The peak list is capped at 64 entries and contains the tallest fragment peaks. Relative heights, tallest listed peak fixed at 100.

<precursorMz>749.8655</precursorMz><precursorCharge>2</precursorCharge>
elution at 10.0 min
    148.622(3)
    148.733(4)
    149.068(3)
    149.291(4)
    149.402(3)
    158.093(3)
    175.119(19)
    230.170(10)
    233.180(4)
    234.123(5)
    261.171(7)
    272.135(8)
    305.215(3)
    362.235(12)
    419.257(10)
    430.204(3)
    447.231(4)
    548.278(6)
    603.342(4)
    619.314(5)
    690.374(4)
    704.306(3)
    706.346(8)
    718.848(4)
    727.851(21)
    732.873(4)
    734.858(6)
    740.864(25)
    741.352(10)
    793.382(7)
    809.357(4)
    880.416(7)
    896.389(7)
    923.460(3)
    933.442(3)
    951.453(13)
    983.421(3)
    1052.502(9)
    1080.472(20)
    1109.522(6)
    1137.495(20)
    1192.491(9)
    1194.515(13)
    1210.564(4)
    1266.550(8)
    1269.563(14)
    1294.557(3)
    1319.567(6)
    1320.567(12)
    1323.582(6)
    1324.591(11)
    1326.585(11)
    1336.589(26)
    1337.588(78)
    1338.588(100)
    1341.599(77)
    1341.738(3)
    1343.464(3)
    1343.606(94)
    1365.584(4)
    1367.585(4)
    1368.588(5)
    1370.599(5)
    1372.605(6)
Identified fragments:
m/z 175.119: y1 +R
m/z 447.231: y4 +GTN
m/z 548.278: y5 +T
m/z 619.314: y6 +A
m/z 706.346: y7 +S
m/z 1137.495: y11
m/z 362.235: b1 +(tmtpro)-G
m/z 793.382: b5
m/z 880.416: b6 +S
m/z 951.453: b7 +A
m/z 1052.502: b8 +T
m/z 1109.522: b9 +G
m/z 1210.564: b10 +T
m/z 158.093: y1-NH3
m/z 272.135: y2-NH3
m/z 430.204: y4-NH3
m/z 933.442: b7-H2O
m/z 923.460: a7
m/z 740.864: precursor-H2O++
m/z 741.352: precursor-NH3++
m/z 305.215: cleaved tag
Suggested sequence: (tmtpro)-GPSSC(cam)SATGTNR (confident)
Elemental formula: C52[13C]7H100N18[15N]2O23S
Precursor mass error: -0.1 ppm
Share of listed intensity explained: 22%
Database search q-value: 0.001
Cleavage: one end was not made by the enzyme
Residues the ladder does not order: P2-C5

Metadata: Origin (species): Mus musculus. Recorded for this sample: extract: streptavidin-enriched biotinylated proteins; fraction: fraction 2. Digestion of the proteins employed trypsin. Fragmentation mode: HCD.